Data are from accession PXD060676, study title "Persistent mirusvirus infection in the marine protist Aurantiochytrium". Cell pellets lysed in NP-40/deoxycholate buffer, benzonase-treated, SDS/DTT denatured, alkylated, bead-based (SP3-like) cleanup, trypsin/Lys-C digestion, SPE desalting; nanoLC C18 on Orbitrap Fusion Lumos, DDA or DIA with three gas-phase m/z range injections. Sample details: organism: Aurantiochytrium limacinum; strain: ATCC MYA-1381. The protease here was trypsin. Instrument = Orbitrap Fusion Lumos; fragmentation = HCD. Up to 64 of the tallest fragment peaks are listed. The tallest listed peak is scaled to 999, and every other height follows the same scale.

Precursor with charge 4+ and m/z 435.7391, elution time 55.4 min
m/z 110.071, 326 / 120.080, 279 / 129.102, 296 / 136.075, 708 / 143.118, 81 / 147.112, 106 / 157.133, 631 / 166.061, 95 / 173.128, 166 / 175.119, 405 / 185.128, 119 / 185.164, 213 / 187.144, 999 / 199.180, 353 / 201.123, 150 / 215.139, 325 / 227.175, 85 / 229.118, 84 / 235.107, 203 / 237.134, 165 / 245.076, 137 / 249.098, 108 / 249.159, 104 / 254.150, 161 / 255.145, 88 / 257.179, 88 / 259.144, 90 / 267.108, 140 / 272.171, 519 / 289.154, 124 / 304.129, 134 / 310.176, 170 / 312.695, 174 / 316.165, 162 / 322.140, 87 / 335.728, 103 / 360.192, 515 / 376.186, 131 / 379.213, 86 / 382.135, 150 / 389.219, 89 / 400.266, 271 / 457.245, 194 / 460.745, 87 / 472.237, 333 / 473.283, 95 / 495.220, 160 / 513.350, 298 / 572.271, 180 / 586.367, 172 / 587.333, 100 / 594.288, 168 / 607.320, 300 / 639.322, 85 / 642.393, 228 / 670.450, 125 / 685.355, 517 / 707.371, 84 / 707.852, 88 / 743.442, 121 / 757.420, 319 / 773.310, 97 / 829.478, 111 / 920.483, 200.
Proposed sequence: none found
Precursor neutral mass: 1738.927 Da